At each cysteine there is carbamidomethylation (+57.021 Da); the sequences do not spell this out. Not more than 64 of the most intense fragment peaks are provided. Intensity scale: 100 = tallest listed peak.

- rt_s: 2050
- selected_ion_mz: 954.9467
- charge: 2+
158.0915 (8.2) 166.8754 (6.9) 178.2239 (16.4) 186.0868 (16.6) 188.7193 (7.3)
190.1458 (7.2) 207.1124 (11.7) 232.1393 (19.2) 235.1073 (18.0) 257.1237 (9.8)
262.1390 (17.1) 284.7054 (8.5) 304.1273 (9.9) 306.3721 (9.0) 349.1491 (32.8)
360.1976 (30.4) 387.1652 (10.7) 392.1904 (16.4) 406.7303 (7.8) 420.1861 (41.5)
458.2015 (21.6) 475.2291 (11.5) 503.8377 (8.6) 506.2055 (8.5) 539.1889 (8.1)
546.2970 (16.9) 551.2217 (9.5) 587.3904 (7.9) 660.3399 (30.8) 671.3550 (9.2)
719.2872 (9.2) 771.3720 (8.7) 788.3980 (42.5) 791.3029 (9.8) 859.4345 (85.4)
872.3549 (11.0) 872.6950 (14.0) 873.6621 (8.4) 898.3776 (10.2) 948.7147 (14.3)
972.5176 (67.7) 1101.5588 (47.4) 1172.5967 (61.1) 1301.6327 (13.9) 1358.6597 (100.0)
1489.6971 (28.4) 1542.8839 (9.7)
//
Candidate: YANAMGEAELAQNSVQGR
Certainty: 0.99
Mods: none
Formula: C78H125N25O29S
Theoretical neutral mass: 1907.8796 Da
Error: -0.4 ppm
Share of listed intensity explained: 74%
Backbone bonds with an ion: 14 of 17
Protein: 35 kDa protein (MSMEG_2695, A0QVU2)
Location: 197-214
Neutral mass: 1907.879 Da
Residues whose order the peaks leave open: Y1-A2, S14-V15, G17-R18
Fragment assignments: 232.1393 y(2), 360.1976 y(3), 546.2970 y(5), 660.3399 y(6), 788.3980 y(7), 859.4345 y(8), 972.5176 y(9), 1101.5588 y(10), 1172.5967 y(11), 1301.6327 y(12), 1358.6597 y(13), 1489.6971 y(14), 235.1073 b(2), 349.1491 b(3), 420.1861 b(4), 551.2217 b(5), 158.0915 y(1)-NH3, 771.3720 y(7)-NH3, 791.3029 b(8)-NH3, 207.1124 a(2), 392.1904 a(4), 186.0868 int AN, 257.1237 int ANA

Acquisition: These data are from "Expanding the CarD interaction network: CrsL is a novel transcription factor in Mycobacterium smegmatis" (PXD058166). The sample derives from Mycolicibacterium smegmatis. Digestion protease: trypsin. Recorded with HCD fragmentation (instrument: Orbitrap Fusion Lumos).